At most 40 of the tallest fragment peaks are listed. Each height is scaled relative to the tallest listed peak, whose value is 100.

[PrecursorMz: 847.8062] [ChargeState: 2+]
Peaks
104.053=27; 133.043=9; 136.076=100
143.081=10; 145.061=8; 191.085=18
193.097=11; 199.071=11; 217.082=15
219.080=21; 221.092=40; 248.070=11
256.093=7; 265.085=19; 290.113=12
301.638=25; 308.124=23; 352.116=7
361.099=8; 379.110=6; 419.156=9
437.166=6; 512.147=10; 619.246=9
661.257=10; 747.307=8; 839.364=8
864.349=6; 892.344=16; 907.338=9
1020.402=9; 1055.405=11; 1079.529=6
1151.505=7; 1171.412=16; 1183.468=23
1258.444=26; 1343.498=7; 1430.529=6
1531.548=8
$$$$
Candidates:
1. YGSESGSSHYQC[+57.0215]SMD | 99%
Explained intensity: 82% | Cleavages seen: 10 of 14 | Protein match: Pentraxin family member (LOC108699569, A0A1L8FBP5) | Taxon: Xenopus laevis | Observed mass: 1693.598 Da
What each peak is:
104.053: Imm-M
133.043: Imm-C(cam)
136.076: Imm-Y
145.061: int(GS)
191.085: int(SM-CO)
193.097: a2
199.071: int(SE-H2O)
217.082: int(SE)
219.080: int(SM)
221.092: b2
248.070: int(C[+57.0215]S)
265.085: y2
290.113: b3-H2O
308.124: b3
352.116: y3
361.099: int(C[+57.0215]SM-H2O)
379.110: int(C[+57.0215]SM)
419.156: b4-H2O
437.166: b4
512.147: y4
864.349: a9
892.344: b9
1055.405: b10
1171.412: y10
1183.468: b11
1258.444: y11
1343.498: b12
1430.529: b13
1531.548: y14

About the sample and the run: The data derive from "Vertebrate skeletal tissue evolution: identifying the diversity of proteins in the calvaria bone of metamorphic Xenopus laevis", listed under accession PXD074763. Sample origin: Xenopus laevis. Stage NF60 calvaria cleaned with collagenase/trypsin and dried, chondroitinase-treated, then extracted sequentially with 4 M guanidine (E1) and 0.5 M EDTA (E2). SP3 cleanup and trypsin digestion, reversed-phase nanoLC on UltiMate 3000 with Q Exactive HF-X, HCD. Conditions of this sample: material: calvaria bone (frontoparietal); time: stage NF60 (metamorphic tadpole). Protein digestion was performed with trypsin. Acquired on Q Exactive HF-X. Fragment m/z values are singly charged equivalents where a charge could be assigned, and as recorded otherwise.